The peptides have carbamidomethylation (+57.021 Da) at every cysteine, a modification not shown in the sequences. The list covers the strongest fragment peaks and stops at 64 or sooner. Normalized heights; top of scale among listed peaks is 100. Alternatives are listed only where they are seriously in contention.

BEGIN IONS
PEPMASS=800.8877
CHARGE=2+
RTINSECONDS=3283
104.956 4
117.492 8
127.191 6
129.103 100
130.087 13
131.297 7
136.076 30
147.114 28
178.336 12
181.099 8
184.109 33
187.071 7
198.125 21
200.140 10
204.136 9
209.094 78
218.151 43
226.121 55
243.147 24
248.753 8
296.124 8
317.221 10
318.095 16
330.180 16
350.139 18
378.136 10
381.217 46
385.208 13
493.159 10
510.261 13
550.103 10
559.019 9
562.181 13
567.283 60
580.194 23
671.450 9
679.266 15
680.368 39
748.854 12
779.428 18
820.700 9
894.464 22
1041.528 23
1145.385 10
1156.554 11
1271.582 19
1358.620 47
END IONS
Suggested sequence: NKSDDFDVIGEYAK
Confidence in the match: firm, 99%
Alternatives: none close
PTMs: none; Theoretical neutral mass: 1599.7417 Da; Intensity explained: 67%; Cleavages seen: 12 of 13; Neutral mass: 1599.761 Da; Order not shown by the fragments: N1-K2
Marked peaks: 147.114 [y1], 218.151 [y2], 381.217 [y3], 510.261 [y4], 567.283 [y5], 680.368 [y6], 779.428 [y7], 894.464 [y8], 1041.528 [y9], 1156.554 [y10], 1271.582 [y11], 1358.620 [y12], 243.147 [b2], 330.180 [b3], 129.103 [y1-H2O], 130.087 [y1-NH3], 200.140 [y2-H2O], 226.121 [b2-NH3], 187.071 [GE internal], 318.095 [SDD internal], 350.139 [GEY internal], 385.208 [DVIG internal], 493.159 [DDFD internal], 136.076 [immonium Y]

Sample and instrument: Proteins were proteolysed with trypsin. Run on Orbitrap Fusion Lumos, fragmented with HCD.